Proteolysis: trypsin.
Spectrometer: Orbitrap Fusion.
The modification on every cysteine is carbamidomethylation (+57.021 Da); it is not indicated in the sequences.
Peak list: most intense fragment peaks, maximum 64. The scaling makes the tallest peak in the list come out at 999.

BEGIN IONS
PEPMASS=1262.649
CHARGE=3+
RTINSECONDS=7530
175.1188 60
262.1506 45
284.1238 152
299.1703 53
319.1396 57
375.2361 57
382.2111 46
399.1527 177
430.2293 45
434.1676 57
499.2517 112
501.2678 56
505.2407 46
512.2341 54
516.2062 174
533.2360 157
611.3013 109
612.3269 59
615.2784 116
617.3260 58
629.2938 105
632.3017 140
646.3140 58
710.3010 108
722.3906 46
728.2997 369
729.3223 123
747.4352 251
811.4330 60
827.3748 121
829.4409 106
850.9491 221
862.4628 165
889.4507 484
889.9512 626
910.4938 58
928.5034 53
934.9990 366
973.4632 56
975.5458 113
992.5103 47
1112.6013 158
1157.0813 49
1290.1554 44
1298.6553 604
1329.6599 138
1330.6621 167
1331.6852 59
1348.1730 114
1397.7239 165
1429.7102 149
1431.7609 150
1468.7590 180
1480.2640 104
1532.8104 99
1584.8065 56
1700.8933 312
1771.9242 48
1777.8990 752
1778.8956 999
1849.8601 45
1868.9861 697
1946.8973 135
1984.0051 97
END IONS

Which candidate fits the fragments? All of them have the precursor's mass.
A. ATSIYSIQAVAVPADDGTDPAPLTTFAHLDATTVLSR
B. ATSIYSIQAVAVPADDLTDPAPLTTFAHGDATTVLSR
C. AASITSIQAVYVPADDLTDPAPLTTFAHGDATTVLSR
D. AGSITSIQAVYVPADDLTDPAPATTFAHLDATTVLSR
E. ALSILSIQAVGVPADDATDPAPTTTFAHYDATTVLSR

Which one? D, AGSITSIQAVYVPADDLTDPAPATTFAHLDATTVLSR. b and y ions matched: 9 for A, 5 for B, 6 for C, 23 for D and 6 for E.

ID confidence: 0.99
Annotation:
y18 1868.9861
y25++ 1298.6553
y18++ 934.9990
y16 1700.8933
y7 747.4352
y16++ 850.9491
internal PADD 399.1527
y8 862.4628
y10 1112.6013
internal PAD 284.1238
y13 1431.7609
y27++ 1429.7102
y26++ 1348.1730
y9 975.5458
b6-H2O 499.2517
b9 829.4409
y14 1532.8104
y19 1984.0051
b9-H2O 811.4330
y1 175.1188
b7-H2O 612.3269
b10-H2O 910.4938
y3 375.2361
internal PADDL 512.2341
internal QAV 299.1703
b10 928.5034
y22++ 1157.0813
y17 1771.9242
y19++ 992.5103
b5 430.2293
y2 262.1506